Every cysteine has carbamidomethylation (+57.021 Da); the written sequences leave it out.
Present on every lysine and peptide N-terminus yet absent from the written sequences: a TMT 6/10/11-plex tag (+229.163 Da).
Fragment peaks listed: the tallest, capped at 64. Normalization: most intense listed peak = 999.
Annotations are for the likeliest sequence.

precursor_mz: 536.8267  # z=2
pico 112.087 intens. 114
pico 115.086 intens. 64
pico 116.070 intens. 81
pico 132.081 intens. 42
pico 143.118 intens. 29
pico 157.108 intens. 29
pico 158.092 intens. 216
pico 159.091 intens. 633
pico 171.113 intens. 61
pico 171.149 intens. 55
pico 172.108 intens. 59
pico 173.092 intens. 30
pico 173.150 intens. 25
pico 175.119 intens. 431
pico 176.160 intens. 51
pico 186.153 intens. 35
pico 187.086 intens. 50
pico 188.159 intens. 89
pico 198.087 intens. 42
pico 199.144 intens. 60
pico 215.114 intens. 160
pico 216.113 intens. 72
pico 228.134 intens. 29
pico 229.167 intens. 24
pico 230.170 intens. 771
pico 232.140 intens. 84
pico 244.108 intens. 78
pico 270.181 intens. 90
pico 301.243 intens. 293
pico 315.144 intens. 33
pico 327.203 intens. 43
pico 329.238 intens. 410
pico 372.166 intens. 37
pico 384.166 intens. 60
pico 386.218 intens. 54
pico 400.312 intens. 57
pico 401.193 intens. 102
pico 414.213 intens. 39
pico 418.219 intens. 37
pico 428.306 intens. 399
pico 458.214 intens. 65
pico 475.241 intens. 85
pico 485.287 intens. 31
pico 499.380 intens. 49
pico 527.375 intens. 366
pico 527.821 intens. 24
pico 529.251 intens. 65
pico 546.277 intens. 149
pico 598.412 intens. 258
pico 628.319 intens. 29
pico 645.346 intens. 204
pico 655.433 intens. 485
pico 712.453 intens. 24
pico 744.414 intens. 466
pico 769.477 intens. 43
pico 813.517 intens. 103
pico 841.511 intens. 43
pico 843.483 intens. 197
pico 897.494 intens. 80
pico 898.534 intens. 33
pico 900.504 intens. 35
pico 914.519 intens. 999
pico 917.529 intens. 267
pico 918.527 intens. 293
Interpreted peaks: y1 +R 175.119, y2 +G 232.140, y3 +W 418.219, y4 +G 475.241, y5 +A 546.277, y6 +V 645.346, y7 +V 744.414, b1 +V 329.238, b2 +V 428.306, b3 +V 527.375, b4 +A 598.412, b5 +G 655.433, b6 +W 841.511, b7 +G 898.534, y1-H2O 157.108, y1-NH3 158.092, y2-NH3 215.114, y3-NH3 401.193, y4-NH3 458.214, y5-NH3 529.251, y6-NH3 628.319, a1 301.243, a2 400.312, a3 499.380, a6 813.517, prec-H2O 2+ 527.821, int. VA-CO 143.118, int. VA 171.113, int. VV-CO 171.149, int. VV 199.144, int. GW-CO 216.113, int. VAG 228.134, int. GW 244.108, int. VVA 270.181, int. AGW 315.144, int. VVAG 327.203, int. AGWG 372.166, int. VAGW 414.213, Imm-R-NH3 112.087, Imm-W 159.091, cleaved tag 230.170
Match: VVVAGWGR
Probability: 99%
Mods: only the fixed ones; Molecular formula: C47[13C]4H82N13[15N]O11; Mass error: -0.3 ppm; Bonds covered: 7 of 7; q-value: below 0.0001; From protein: Melanization protease 1 (MP1, A0A126GUP6); Protein's organism: Drosophila melanogaster; Precursor neutral mass: 1071.639 Da

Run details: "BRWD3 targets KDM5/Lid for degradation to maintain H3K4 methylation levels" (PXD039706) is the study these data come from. The sample was sourced from Drosophila melanogaster. Recorded for this sample: material: embryos; time: 18-24 h after egg laying; extract: anti-HA immunoprecipitation; mixed conditions: BRWD3-HA IP and Oregon-R control IP, 3 replicates each. Digestion: trypsin. Precursors were fragmented using HCD; instrument: Orbitrap Fusion.